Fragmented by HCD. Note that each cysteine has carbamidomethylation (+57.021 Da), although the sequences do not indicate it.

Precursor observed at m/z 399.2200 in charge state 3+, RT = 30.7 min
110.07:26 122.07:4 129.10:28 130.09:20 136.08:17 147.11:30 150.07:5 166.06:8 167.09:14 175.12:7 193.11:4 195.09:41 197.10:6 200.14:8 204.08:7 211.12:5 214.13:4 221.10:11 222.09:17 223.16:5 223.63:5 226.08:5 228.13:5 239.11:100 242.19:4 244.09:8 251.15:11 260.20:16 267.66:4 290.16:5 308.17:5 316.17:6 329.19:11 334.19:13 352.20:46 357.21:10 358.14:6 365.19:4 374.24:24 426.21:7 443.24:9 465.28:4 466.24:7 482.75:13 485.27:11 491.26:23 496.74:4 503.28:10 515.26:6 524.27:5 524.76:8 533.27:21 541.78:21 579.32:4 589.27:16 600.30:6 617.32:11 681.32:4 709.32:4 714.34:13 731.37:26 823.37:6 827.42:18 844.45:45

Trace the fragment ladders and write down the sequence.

Converting the precursor at m/z 399.2200 (3+) to neutral mass gives 1194.638 Da.

Take water plus a proton (19.018) as the start and read the y series from the C-terminus:
y1 147.11: +128.09 = K
y2 260.20: +113.09 = L/I
y3 374.24: +114.04 = N
y4 503.28: +129.04 = E
y5 617.32: +114.04 = N
y6 731.37: +114.05 = N
y7 844.45: +113.08 = L/I
Remainder from the last y ion to MH+: 351.20 = a gap that this step does not resolve

With a proton (1.007) as the starting point, the b ladder from the N-terminus reads:
b ion 352.20: +351.19 = a gap that this step does not resolve
b ion 465.28: +113.08 = L/I
b ion 579.32: +114.04 = N

So far the sequence reads [351.19]LNNENLK, with masses in place of the unread parts. Mass does not tell L from I, so L stands for either.

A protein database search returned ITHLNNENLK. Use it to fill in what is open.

351.19: ITH, 351.191 by calculation
Peptide mass: 1194.636 Da (calculated).

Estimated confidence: firm, 99%
Fragment annotation: 147.11 = y1 +K; 260.20 = y2 +L; 374.24 = y3 +N; 503.28 = y4 +E; 617.32 = y5 +N; 731.37 = y6 +N; 844.45 = y7 +L; 491.26 = y8²⁺ +H; 541.78 = y9²⁺ +T; 352.20 = b3 +ITH; 465.28 = b4 +L; 579.32 = b5 +N; 129.10 = y1-H2O; 130.09 = y1-NH3; 242.19 = y2-H2O; 357.21 = y3-NH3; 485.27 = y4-H2O; 600.30 = y5-NH3; 714.34 = y6-NH3; 827.42 = y7-NH3; 482.75 = y8-NH3²⁺; 533.27 = y9-NH3²⁺; 334.19 = b3-H2O; 200.14 = int. LN-CO; 211.12 = int. TH-CO; 221.10 = int. TH-H2O; 223.16 = int. HL-CO; 226.08 = int. NE-H2O; 228.13 = int. LN; 239.11 = int. TH; 244.09 = int. NE; 251.15 = int. HL; 358.14 = int. NNE; 365.19 = int. HLN; 466.24 = int. THLN; 110.07 = H immonium